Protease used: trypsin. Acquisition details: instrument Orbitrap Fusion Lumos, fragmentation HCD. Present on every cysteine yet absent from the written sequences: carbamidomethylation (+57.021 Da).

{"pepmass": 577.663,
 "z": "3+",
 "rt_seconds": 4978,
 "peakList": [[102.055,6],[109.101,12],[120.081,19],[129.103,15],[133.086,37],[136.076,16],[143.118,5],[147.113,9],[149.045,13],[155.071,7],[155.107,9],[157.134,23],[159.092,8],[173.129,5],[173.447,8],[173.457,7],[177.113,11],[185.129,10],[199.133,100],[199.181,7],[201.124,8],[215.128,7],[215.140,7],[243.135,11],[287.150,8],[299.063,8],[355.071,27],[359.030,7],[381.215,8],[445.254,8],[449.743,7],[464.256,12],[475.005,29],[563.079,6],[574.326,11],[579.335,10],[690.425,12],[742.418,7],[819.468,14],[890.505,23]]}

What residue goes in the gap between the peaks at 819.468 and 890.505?
The interval measures 71.037 and matches alanine (A), residue mass 71.037.

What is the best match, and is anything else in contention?
AIIEFPAVAEILSVMK (99%)

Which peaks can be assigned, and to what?
immonium E 102.055
immonium F 120.081
y1-18 129.103
y1 147.113
a2 157.134
b2 185.129
y4 464.256
b5 574.326
y11^2 579.335
y6 690.425
b7 742.418
y7 819.468
y8 890.505